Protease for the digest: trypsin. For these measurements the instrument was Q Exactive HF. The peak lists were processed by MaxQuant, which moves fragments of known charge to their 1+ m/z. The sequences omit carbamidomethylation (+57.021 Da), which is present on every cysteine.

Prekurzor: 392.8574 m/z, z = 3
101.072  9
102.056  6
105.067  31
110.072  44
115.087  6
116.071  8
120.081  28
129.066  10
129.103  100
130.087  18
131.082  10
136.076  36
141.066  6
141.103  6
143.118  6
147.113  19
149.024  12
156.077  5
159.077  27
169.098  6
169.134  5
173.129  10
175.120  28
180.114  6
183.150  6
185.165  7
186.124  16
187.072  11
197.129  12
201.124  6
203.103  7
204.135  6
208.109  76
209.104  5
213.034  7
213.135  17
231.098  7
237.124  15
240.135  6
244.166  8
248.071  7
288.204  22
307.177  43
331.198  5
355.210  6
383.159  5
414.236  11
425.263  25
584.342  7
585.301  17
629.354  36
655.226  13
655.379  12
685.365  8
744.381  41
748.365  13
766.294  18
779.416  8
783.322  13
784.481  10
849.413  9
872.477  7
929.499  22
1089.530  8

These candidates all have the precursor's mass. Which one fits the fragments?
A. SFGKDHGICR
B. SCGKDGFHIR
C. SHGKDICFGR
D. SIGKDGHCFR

SCGKDGFHIR, listed as B. Counting the matched b and y ions gives 2 for A, 10 for B, 2 for C and 3 for D.

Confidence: 0.99
Marked peaks: 110.072 (immonium H); 120.081 (immonium F); 175.120 (y1); 213.135 (y3++); 248.071 (b2); 288.204 (y2); 425.263 (y3); 629.354 (y5); 744.381 (y6); 872.477 (y7); 929.499 (y8); 1089.530 (y9)